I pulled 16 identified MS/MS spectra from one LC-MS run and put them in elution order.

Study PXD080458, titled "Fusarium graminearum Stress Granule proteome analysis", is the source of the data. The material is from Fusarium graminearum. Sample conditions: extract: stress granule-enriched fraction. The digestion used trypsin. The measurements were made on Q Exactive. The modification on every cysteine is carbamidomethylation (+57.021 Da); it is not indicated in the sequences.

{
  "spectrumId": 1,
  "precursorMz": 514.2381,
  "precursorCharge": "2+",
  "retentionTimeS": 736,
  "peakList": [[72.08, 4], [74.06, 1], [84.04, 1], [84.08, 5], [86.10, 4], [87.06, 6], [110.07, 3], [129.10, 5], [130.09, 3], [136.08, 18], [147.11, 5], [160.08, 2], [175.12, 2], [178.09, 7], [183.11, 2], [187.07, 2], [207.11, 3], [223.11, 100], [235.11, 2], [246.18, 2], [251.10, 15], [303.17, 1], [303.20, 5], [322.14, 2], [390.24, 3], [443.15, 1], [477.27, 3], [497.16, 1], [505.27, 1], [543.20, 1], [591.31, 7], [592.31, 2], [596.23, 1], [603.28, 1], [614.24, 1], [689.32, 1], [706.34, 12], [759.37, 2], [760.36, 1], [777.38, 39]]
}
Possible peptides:
* SYADNSSGVK - 0.99
Intensity explained: 88% | Bonds covered: 8 of 9
Assigned peaks: Imm-V at 72.08, Imm-K-NH3 at 84.08, Imm-N at 87.06, y1-H2O at 129.10, y1-NH3 at 130.09, Imm-Y at 136.08, y1 at 147.11, int AD at 187.07, int YA-CO at 207.11, a2 at 223.11, int YA at 235.11, y2 at 246.18, b2 at 251.10, y3 at 303.20, b3 at 322.14, y4 at 390.24, y5 at 477.27, y6 at 591.31, y7-NH3 at 689.32, y7 at 706.34, y8-H2O at 759.37, y8-NH3 at 760.36, y8 at 777.38

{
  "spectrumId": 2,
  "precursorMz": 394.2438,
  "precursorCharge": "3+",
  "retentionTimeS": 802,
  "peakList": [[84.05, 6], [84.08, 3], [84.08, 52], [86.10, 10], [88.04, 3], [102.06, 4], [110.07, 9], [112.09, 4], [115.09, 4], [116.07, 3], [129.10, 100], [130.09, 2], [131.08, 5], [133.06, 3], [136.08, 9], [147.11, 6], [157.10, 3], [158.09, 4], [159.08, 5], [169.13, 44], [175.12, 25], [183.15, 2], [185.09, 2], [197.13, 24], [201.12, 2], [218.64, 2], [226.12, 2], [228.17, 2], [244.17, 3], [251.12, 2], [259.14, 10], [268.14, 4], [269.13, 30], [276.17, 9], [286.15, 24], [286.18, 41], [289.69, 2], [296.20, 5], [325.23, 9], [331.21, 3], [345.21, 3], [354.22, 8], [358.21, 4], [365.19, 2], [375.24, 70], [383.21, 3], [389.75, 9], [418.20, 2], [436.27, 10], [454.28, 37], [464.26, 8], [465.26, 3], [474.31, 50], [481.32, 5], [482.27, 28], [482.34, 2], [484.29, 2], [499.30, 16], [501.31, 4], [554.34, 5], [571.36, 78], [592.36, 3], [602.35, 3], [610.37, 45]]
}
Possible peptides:
* ERPVKPVVTR - 0.99
Intensity explained: 73% | Bonds covered: 8 of 9
Assigned peaks: Imm-E-H2O at 84.05, Imm-K-NH3 at 84.08, a1 at 102.06, Imm-R-NH3 at 112.09, y1-NH3 at 158.09, int PV-CO at 169.13, y1 at 175.12, int PV at 197.13, int VT at 201.12, int VK at 228.17, y2-NH3 at 259.14, b2-H2O at 268.14, b2-NH3 at 269.13, y2 at 276.17, b2 at 286.15, y5++ at 286.18, int PVV at 296.20, int PVK at 325.23, b6-H2O++ at 345.21, b6++ at 354.22, y3-NH3 at 358.21, b3-H2O at 365.19, y3 at 375.24, b3 at 383.21, a4 at 454.28, b4-H2O at 464.26, y4 at 474.31, int RPVK at 481.32, b4 at 482.27, y5-NH3 at 554.34, y5 at 571.36, b5-H2O at 592.36, b5 at 610.37

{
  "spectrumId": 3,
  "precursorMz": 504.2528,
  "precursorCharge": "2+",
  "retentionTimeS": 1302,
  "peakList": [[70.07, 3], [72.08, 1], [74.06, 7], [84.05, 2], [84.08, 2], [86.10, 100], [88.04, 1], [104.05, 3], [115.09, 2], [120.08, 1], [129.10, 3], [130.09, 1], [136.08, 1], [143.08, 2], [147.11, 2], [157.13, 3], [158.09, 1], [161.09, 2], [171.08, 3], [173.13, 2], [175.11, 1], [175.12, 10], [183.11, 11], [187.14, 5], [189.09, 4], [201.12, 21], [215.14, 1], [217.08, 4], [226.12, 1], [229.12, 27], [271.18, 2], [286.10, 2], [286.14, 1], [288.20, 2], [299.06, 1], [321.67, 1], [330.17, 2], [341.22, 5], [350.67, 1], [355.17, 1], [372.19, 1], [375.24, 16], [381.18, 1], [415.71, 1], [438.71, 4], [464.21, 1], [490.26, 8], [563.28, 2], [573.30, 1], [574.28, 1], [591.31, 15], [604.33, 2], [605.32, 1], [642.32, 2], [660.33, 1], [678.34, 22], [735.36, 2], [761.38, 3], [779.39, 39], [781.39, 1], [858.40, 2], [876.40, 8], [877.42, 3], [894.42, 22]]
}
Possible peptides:
* IDTSTDSLR - 0.99
Intensity explained: 81% | Bonds covered: 8 of 8
Assigned peaks: Imm-T at 74.06, Imm-L/I at 86.10, Imm-D at 88.04, y1-NH3 at 158.09, int TS-CO at 161.09, int TS-H2O at 171.08, y1 at 175.12, int TS at 189.09, a2 at 201.12, int DT at 217.08, b2 at 229.12, y2-NH3 at 271.18, y2 at 288.20, b3 at 330.17, y3 at 375.24, y8-H2O++ at 438.71, y4 at 490.26, y5-H2O at 573.30, y5-NH3 at 574.28, y5 at 591.31, y6-H2O at 660.33, y6 at 678.34, y7-H2O at 761.38, y7 at 779.39, y8-H2O at 876.40, y8 at 894.42

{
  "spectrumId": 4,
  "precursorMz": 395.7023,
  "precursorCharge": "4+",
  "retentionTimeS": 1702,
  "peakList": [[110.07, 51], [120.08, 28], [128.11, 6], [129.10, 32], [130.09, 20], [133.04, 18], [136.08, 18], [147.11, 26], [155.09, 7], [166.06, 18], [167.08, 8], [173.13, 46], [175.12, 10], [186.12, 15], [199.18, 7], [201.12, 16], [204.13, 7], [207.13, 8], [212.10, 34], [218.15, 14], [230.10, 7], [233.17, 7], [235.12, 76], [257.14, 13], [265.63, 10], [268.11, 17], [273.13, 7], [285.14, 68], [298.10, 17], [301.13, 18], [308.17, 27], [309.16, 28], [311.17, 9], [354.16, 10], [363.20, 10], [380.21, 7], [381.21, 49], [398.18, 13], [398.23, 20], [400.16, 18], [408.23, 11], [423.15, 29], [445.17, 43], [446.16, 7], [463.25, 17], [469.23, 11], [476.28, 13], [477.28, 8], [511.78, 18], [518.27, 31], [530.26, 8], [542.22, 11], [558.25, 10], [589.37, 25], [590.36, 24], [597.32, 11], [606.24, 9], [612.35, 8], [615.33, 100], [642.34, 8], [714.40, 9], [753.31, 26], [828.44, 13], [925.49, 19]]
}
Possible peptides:
* LFHCPPNVPHYAK - 0.99
Intensity explained: 52% | Bonds covered: 9 of 12
Assigned peaks: Imm-H at 110.07, Imm-F at 120.08, y1-H2O at 129.10, y1-NH3 at 130.09, Imm-C(cam) at 133.04, Imm-Y at 136.08, y1 at 147.11, y2-NH3 at 201.12, y2 at 218.15, a2 at 233.17, y5++ at 308.17, int PPN at 309.16, int PNV at 311.17, y3-H2O at 363.20, b3-H2O at 380.21, y3 at 381.21, int PHY at 398.18, int PPNV at 408.23, int FHC at 445.17, y8++ at 463.25, y9++ at 511.78, y4 at 518.27, a4 at 530.26, int FHCP at 542.22, b4 at 558.25, y5 at 615.33, int PPNVPH at 642.34, y6 at 714.40, y7 at 828.44, y8 at 925.49

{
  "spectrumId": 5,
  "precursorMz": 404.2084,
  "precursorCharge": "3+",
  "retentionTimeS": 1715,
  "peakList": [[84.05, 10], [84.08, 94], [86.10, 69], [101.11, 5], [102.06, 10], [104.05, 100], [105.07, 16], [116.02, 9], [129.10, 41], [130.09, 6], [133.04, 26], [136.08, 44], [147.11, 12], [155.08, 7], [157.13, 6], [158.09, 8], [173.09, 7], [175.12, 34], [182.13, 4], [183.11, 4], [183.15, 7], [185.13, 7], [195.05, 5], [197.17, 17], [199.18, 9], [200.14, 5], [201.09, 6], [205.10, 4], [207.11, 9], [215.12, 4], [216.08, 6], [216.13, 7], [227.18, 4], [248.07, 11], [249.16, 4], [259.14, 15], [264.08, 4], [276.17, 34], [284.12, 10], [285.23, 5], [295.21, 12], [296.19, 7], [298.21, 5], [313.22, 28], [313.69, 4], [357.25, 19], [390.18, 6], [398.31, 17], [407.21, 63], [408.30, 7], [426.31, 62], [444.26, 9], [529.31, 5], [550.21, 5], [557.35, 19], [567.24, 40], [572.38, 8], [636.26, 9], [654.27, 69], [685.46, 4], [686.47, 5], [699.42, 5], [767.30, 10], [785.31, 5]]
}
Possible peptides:
* KAIIMSCMTR - 0.99
Intensity explained: 74% | Bonds covered: 8 of 9
Assigned peaks: Imm-K-NH3 at 84.08, Imm-L/I at 86.10, a1 at 101.11, Imm-M at 104.05, Imm-C(cam) at 133.04, int AI-CO at 157.13, y1-NH3 at 158.09, y1 at 175.12, b2-H2O at 182.13, b2-NH3 at 183.11, int AI at 185.13, int II-CO at 199.18, b2 at 200.14, int II at 227.18, int SC at 248.07, y2-NH3 at 259.14, y2 at 276.17, y4++ at 284.12, a3 at 285.23, b3-H2O at 295.21, b3-NH3 at 296.19, int AII at 298.21, b3 at 313.22, b6-H2O++ at 313.69, y3-NH3 at 390.18, a4 at 398.31, y3 at 407.21, b4-H2O at 408.30, b4 at 426.31, y4-NH3 at 550.21, b5 at 557.35, y4 at 567.24, y5-H2O at 636.26, y5 at 654.27, y6-H2O at 767.30, y6 at 785.31

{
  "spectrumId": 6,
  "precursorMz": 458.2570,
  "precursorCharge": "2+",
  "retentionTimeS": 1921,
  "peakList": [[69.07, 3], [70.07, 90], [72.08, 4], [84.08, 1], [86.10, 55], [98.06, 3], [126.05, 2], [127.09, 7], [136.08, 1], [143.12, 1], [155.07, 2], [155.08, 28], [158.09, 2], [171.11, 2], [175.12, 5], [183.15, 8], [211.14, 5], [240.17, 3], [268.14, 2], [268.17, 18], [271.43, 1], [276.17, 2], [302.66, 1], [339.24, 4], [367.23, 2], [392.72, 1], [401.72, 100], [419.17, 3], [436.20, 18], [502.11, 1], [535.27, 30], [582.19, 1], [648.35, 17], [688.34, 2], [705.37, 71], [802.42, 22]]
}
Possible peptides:
* IPGLVCTR - 0.99
Intensity explained: 96% | Bonds covered: 7 of 7
Assigned peaks: Imm-P at 70.07, Imm-V at 72.08, Imm-L/I at 86.10, int PG-CO at 127.09, int GL-CO at 143.12, int PG at 155.08, y1-NH3 at 158.09, int GL at 171.11, y1 at 175.12, a2 at 183.15, b2 at 211.14, a3 at 240.17, y4++ at 268.14, b3 at 268.17, y2 at 276.17, int PGLV at 367.23, y7-H2O++ at 392.72, y7++ at 401.72, y3-NH3 at 419.17, y3 at 436.20, y4 at 535.27, y5 at 648.35, y6 at 705.37, y7 at 802.42

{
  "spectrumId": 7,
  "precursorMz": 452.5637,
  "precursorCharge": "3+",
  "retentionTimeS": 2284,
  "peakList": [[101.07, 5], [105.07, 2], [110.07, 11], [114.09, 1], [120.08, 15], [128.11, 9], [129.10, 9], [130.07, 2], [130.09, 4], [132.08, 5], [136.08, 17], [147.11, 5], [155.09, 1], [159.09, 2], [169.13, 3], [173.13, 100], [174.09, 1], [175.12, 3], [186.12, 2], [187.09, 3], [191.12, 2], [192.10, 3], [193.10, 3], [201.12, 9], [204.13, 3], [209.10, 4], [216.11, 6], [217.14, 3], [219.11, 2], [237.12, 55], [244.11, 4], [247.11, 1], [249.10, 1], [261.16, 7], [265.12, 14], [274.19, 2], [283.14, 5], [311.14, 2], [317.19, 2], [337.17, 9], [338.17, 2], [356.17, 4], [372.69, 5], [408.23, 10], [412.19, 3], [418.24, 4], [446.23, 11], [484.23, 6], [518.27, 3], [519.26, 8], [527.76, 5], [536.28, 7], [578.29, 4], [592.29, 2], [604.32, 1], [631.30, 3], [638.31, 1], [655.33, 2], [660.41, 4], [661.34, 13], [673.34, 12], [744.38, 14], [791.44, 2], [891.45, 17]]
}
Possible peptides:
* SITYFAHQFGGK - 0.99
Intensity explained: 81% | Bonds covered: 10 of 11
Assigned peaks: Imm-Q at 101.07, Imm-H at 110.07, Imm-F at 120.08, y1-H2O at 129.10, y1-NH3 at 130.09, Imm-Y at 136.08, y1 at 147.11, a2 at 173.13, y2-H2O at 186.12, int FA-CO at 191.12, b2 at 201.12, y2 at 204.13, int AH at 209.10, int FA at 219.11, int TY-CO at 237.12, int TY-H2O at 247.11, y3 at 261.16, int TY at 265.12, int YF-CO at 283.14, int YF at 311.14, y6++ at 337.17, int FAH at 356.17, y7++ at 372.69, y4 at 408.23, int TYF at 412.19, y8++ at 446.23, int FAHQ at 484.23, y5-NH3 at 519.26, y9++ at 527.76, y5 at 536.28, y10++ at 578.29, y6 at 673.34, y7 at 744.38, y8 at 891.45

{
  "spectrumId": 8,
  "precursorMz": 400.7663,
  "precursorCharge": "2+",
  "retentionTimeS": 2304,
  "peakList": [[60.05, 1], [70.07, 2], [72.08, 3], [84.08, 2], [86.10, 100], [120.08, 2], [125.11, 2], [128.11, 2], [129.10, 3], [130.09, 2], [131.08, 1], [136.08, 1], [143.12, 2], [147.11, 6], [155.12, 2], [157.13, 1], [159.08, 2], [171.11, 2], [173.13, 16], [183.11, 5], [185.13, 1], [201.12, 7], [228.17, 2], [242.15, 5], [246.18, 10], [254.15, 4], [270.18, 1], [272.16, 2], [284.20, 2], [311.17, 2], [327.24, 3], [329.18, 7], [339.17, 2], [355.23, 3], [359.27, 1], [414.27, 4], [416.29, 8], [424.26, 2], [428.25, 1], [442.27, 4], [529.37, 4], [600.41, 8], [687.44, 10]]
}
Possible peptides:
* LSALGIVK - 0.99
Intensity explained: 91% | Bonds covered: 7 of 7
Assigned peaks: Imm-S at 60.05, Imm-V at 72.08, Imm-K-NH3 at 84.08, Imm-L/I at 86.10, y1-H2O at 129.10, y1-NH3 at 130.09, int SA-CO at 131.08, int LG-CO at 143.12, y1 at 147.11, int AL-CO at 157.13, int SA at 159.08, int LG at 171.11, a2 at 173.13, b2-H2O at 183.11, int AL at 185.13, b2 at 201.12, y2-H2O at 228.17, int ALG at 242.15, y2 at 246.18, b3-H2O at 254.15, int GIV at 270.18, b3 at 272.16, int LGI at 284.20, int SALG at 329.18, int ALGI at 355.23, y3 at 359.27, a5 at 414.27, y4 at 416.29, b5-H2O at 424.26, b5 at 442.27, y6 at 600.41, y7 at 687.44

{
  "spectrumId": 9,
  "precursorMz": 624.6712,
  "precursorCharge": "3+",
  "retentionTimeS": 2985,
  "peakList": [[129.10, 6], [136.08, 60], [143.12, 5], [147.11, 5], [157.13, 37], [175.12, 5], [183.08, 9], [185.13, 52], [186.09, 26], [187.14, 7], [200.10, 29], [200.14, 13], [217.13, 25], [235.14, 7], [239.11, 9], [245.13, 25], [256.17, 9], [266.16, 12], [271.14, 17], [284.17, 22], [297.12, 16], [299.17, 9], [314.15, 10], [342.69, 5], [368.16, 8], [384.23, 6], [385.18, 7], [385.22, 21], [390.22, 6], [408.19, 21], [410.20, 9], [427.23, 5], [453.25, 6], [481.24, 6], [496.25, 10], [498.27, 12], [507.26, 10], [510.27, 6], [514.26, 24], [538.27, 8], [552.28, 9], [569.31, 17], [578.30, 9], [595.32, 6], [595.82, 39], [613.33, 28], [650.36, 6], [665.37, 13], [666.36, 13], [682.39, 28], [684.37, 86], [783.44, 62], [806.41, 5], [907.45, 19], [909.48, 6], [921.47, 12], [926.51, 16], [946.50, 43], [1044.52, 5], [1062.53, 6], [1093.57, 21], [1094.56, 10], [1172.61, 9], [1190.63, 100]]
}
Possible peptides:
* LAAQANLPFYVAVETHK - 0.98
Intensity explained: 84% | Bonds covered: 14 of 16
Assigned peaks: y1-H2O at 129.10, Imm-Y at 136.08, y1 at 147.11, a2 at 157.13, b2 at 185.13, int AN at 186.09, int AQ at 200.10, int PF-CO at 217.13, int TH at 239.11, int PF at 245.13, b3 at 256.17, y2-H2O at 266.16, int AAQ at 271.14, y2 at 284.17, int ANL at 299.17, int QAN at 314.15, y6++ at 342.69, int ETH at 368.16, b4 at 384.23, y3 at 385.22, int PFY at 408.19, int QANL at 427.23, int FYVA at 481.24, y4-H2O at 496.25, int PFYV at 507.26, y4 at 514.26, b6-NH3 at 552.28, b6 at 569.31, int PFYVA at 578.30, y5-H2O at 595.32, y10++ at 595.82, y5 at 613.33, b7-NH3 at 665.37, y6-H2O at 666.36, b7 at 682.39, y6 at 684.37, y7 at 783.44, b9 at 926.51, y8 at 946.50, y9 at 1093.57, y10-H2O at 1172.61, y10 at 1190.63

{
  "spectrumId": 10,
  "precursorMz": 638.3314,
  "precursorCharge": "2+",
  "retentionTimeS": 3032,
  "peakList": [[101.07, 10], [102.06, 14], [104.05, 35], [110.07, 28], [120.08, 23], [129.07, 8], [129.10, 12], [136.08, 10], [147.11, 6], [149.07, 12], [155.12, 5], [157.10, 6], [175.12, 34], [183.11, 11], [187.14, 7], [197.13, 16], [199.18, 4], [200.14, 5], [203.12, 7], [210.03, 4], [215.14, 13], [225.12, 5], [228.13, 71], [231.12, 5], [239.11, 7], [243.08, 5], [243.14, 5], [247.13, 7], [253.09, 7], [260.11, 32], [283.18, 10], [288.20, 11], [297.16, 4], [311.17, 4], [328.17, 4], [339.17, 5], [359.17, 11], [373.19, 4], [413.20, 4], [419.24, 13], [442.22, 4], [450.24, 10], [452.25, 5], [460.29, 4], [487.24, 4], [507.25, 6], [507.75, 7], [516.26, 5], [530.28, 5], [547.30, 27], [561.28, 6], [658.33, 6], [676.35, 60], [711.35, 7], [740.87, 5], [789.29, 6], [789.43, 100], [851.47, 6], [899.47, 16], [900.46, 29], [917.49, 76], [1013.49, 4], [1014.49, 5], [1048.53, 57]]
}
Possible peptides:
* AGVMQLEQMIR - 0.99
Intensity explained: 73% | Bonds covered: 9 of 10
Assigned peaks: a2 at 101.07, Imm-E at 102.06, Imm-M at 104.05, b2 at 129.07, int GV-CO at 129.10, int GV at 157.10, y1 at 175.12, a3 at 200.14, int VM-CO at 203.12, int LE-CO at 215.14, int LE-H2O at 225.12, b3 at 228.13, int VM at 231.12, int LE at 243.14, int MQ at 260.11, y2 at 288.20, b4 at 359.17, int MQL at 373.19, y3 at 419.24, y7-H2O++ at 450.24, b5 at 487.24, y8-NH3++ at 516.26, y4-NH3 at 530.28, y4 at 547.30, y5-H2O at 658.33, y5 at 676.35, b7-H2O at 711.35, y6 at 789.43, y7-NH3 at 900.46, y7 at 917.49, y8 at 1048.53

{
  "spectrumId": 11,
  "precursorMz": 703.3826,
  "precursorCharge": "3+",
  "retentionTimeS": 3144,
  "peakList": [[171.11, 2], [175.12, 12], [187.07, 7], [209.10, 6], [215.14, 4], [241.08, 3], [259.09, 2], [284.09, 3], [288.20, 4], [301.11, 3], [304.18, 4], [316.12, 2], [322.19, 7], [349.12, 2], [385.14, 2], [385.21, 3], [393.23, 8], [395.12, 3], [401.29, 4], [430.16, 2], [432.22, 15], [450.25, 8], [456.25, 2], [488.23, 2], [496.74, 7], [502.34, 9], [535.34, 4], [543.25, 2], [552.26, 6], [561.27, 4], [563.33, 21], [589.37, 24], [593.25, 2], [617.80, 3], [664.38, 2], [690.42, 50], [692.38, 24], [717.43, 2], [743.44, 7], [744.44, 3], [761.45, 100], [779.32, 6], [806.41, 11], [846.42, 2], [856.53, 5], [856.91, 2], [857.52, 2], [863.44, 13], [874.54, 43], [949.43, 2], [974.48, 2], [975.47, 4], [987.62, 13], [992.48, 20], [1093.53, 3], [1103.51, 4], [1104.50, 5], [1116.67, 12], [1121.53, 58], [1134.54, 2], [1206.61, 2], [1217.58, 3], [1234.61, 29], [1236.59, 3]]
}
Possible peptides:
* HAIAGLENGEELIATSTIIR - 0.99
Intensity explained: 93% | Bonds covered: 18 of 19
Assigned peaks: int GL at 171.11, y1 at 175.12, int GE at 187.07, b2 at 209.10, int TI at 215.14, int EE-H2O at 241.08, int EE at 259.09, y2 at 288.20, int ENG at 301.11, b3-H2O at 304.18, int GEE at 316.12, b3 at 322.19, b4 at 393.23, y3 at 401.29, int ENGE at 430.16, b9++ at 432.22, b5 at 450.25, b10-NH3++ at 488.23, b10++ at 496.74, y4 at 502.34, a6 at 535.34, b11-H2O++ at 552.26, b11++ at 561.27, b6 at 563.33, y5 at 589.37, b12++ at 617.80, y6 at 690.42, b7 at 692.38, y7-H2O at 743.44, y7 at 761.45, b8 at 806.41, b9-NH3 at 846.42, y8-H2O at 856.53, y8-NH3 at 857.52, b9 at 863.44, y8 at 874.54, b10-H2O at 974.48, y9 at 987.62, b10 at 992.48, a11 at 1093.53, b11-H2O at 1103.51, b11-NH3 at 1104.50, y10 at 1116.67, b11 at 1121.53, a12 at 1206.61, b12-NH3 at 1217.58, b12 at 1234.61

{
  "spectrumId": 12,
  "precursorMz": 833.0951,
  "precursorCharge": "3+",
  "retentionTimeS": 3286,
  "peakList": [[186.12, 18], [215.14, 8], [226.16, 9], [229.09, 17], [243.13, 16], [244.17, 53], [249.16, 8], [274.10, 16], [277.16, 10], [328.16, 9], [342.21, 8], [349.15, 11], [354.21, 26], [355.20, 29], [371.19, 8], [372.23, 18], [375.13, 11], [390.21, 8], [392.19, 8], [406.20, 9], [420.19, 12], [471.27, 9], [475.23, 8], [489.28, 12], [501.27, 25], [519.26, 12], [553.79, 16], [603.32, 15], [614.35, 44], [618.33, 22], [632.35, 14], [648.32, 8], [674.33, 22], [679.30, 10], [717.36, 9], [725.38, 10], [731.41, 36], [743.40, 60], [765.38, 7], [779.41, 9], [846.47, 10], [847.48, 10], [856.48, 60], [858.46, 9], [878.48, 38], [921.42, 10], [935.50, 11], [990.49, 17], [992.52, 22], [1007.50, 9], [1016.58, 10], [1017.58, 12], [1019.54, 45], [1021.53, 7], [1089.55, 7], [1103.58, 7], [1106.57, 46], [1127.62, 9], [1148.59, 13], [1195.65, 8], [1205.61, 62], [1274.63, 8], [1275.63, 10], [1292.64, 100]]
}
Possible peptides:
* VGGKFELFGGNVSGEYLELEQPK - 0.99
Intensity explained: 64% | Bonds covered: 17 of 22
Assigned peaks: a3 at 186.12, y2-H2O at 226.16, int GGN at 229.09, y2 at 244.17, int YL-CO at 249.16, int SGE at 274.10, int YL at 277.16, int GGNV at 328.16, b4 at 342.21, y3-H2O at 354.21, y3-NH3 at 355.20, int LEQ at 371.19, y3 at 372.23, int FEL at 390.21, int EYL at 406.20, b5-H2O at 471.27, b5 at 489.28, y4 at 501.27, b11++ at 553.79, b12++ at 603.32, y5 at 614.35, b6 at 618.33, y6-H2O at 725.38, b7 at 731.41, y6 at 743.40, y7 at 856.48, b8 at 878.48, b9 at 935.50, b19-NH3++ at 990.49, b10 at 992.52, y8 at 1019.54, b11-NH3 at 1089.55, b11 at 1106.57, y9 at 1148.59, b13-NH3 at 1275.63

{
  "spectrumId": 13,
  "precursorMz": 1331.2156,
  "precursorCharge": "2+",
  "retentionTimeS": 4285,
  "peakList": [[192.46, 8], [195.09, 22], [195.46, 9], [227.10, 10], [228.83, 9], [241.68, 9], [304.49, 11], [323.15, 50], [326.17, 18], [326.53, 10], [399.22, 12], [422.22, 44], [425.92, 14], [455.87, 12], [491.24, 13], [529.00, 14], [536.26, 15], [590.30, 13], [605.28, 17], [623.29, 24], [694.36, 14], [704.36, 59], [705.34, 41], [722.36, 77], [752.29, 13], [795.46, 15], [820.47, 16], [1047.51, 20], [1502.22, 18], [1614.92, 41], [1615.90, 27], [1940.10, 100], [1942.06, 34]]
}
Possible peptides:
* GHQVNSVPEVPLVIDSAVFEAAAIAK - 0.90
Intensity explained: 68% | Bonds covered: 8 of 25
Assigned peaks: b2 at 195.09, int PE at 227.10, b3 at 323.15, int VPE at 326.17, b4 at 422.22, b5 at 536.26, b6-H2O at 605.28, b6 at 623.29, a7 at 694.36, b7-H2O at 704.36, b7-NH3 at 705.34, b7 at 722.36, y8 at 820.47, y16 at 1614.92, y19 at 1940.10

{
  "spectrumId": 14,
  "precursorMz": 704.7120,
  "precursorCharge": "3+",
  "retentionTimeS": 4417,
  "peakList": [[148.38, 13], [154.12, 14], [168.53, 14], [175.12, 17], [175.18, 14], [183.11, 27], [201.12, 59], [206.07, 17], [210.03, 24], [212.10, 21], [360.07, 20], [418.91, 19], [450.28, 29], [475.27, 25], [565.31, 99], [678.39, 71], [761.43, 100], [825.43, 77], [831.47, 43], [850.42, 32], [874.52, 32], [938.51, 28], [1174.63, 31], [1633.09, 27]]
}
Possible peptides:
* EVDPPAALGPNLIM(+15.99)LFATAR - 0.90
Intensity explained: 66% | Bonds covered: 6 of 19
Assigned peaks: y1 at 175.12, a2 at 201.12, int PN at 212.10, y5 at 565.31, y6 at 678.39, y7-CH4SO at 761.43, y7 at 825.43, b9 at 850.42, y8-CH4SO at 874.52, y8 at 938.51, b12 at 1174.63

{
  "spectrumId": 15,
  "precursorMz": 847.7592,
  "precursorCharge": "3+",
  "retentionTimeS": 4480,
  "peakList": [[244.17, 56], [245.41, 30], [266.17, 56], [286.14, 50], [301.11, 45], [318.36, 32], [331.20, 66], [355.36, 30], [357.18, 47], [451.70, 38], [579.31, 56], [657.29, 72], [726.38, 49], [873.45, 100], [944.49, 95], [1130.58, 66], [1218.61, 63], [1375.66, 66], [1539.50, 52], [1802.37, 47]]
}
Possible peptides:
* ADVAGGDAVLTPVSASWAFFTFSPK - 0.90
Intensity explained: 69% | Bonds covered: 11 of 24
Assigned peaks: y2 at 244.17, b3 at 286.14, int AGGD at 301.11, y3 at 331.20, b4 at 357.18, y5 at 579.31, b8 at 657.29, y6 at 726.38, y7 at 873.45, y8 at 944.49, y9 at 1130.58, y12 at 1375.66

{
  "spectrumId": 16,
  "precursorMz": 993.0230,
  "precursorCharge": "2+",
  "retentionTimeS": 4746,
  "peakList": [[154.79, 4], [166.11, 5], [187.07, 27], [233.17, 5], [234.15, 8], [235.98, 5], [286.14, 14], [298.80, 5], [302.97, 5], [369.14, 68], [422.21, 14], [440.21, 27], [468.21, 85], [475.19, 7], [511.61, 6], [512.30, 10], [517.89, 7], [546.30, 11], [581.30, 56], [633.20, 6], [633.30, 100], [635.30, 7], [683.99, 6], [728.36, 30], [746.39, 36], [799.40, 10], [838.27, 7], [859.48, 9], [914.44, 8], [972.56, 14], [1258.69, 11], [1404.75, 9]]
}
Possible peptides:
* (-17.03)-QAGEVLFADVLLLPNGMSK - 0.99
Intensity explained: 83% | Bonds covered: 12 of 18
Assigned peaks: int GE at 187.07, y2 at 234.15, int GEV at 286.14, b4 at 369.14, y4 at 422.21, a5 at 440.21, b5 at 468.21, b6 at 581.30, y6 at 633.30, b7 at 728.36, y7 at 746.39, b8 at 799.40, y8 at 859.48, b9 at 914.44, y9 at 972.56, y13 at 1404.75